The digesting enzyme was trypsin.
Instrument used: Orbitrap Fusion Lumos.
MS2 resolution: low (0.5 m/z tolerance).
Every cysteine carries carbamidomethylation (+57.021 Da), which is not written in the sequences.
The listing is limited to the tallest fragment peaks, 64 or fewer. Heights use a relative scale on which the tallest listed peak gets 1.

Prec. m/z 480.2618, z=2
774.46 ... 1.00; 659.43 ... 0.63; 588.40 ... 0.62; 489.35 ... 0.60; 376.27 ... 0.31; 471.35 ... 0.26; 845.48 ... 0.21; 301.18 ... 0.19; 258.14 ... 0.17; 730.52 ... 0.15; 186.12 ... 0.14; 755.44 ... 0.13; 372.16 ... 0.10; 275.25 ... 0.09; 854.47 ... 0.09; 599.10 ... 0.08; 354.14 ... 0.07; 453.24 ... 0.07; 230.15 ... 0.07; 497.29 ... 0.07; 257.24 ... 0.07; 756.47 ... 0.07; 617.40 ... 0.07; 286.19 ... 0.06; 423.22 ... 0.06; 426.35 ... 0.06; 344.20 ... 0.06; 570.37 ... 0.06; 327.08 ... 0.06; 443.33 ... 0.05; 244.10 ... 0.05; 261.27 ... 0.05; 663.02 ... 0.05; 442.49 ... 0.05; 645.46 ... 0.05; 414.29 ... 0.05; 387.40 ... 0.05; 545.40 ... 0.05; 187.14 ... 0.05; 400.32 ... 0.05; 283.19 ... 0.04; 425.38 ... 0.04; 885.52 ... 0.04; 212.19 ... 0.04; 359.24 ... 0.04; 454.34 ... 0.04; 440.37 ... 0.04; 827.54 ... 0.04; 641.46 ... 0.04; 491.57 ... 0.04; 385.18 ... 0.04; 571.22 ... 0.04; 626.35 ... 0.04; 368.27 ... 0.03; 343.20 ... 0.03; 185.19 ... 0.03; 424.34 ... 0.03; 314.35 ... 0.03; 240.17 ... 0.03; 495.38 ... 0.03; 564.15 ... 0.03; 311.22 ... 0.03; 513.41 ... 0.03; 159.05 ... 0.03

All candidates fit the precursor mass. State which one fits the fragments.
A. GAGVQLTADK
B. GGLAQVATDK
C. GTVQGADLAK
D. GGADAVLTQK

GGADAVLTQK, option D. For the b and y ions, the match counts are 3 for A, 2 for B, 3 for C and 13 for D.

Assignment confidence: very high, 99%
Annotated peaks:
| m/z | ion |
|---|---|
| 186.12 | b3 |
| 257.24 | y2-18 |
| 258.14 | y2-17 |
| 275.25 | y2 |
| 283.19 | b4-18 |
| 301.18 | b4 |
| 344.20 | a5 |
| 354.14 | b5-18 |
| 359.24 | y3-17 |
| 372.16 | b5 |
| 376.27 | y3 |
| 453.24 | b6-18 |
| 489.35 | y4 |
| 570.37 | y5-18 |
| 588.40 | y5 |
| 641.46 | y6-18 |
| 659.43 | y6 |
| 774.46 | y7 |
| 827.54 | y8-18 |
| 845.48 | y8 |
| 885.52 | y9-17 |